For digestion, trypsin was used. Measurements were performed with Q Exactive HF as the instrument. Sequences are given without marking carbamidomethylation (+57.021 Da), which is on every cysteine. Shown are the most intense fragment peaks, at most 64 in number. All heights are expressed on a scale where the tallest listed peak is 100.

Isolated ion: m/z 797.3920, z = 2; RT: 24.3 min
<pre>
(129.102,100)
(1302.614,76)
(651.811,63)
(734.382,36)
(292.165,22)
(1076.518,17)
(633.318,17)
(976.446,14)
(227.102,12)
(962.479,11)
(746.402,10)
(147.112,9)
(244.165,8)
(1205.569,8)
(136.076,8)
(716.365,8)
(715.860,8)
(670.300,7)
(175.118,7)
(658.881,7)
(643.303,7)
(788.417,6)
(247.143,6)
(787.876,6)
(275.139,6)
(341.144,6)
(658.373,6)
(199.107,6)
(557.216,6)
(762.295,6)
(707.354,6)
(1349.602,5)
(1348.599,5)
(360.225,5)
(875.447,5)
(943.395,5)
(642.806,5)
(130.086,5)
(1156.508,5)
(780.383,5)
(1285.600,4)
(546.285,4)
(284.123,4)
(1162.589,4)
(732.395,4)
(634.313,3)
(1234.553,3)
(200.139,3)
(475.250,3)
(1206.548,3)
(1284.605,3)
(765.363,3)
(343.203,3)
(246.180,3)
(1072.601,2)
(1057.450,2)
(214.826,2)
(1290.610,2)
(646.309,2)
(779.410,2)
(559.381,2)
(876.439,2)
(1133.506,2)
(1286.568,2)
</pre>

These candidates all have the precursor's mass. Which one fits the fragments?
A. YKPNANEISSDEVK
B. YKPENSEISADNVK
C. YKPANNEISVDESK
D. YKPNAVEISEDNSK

Answer: B, YKPENSEISADNVK. Tally of matched b and y ions: 8 for A, 17 for B, 6 for C and 6 for D.

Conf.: very high
Annotation:
y1-H2O: 129.102
y1-NH3: 130.086
imm. Y: 136.076
y1: 147.112
int PE-CO: 199.107
int PE: 227.102
y2: 246.180
b2-NH3: 275.139
b2: 292.165
int PEN: 341.144
y3: 360.225
y4: 475.250
y5: 546.285
int PENSE: 557.216
y6: 633.318
y12-H2O(2+): 642.806
y12-NH3(2+): 643.303
y12(2+): 651.811
int PENSEI: 670.300
y13(2+): 715.860
y13(2+) 13C: 716.365
y7: 746.402
y8: 875.447
y9: 962.479
y10: 1076.518
y11: 1205.569
b11: 1234.553
y12-H2O: 1284.605
y12-H2O 13C: 1285.600
y12: 1302.614
b12: 1348.599
b12 13C: 1349.602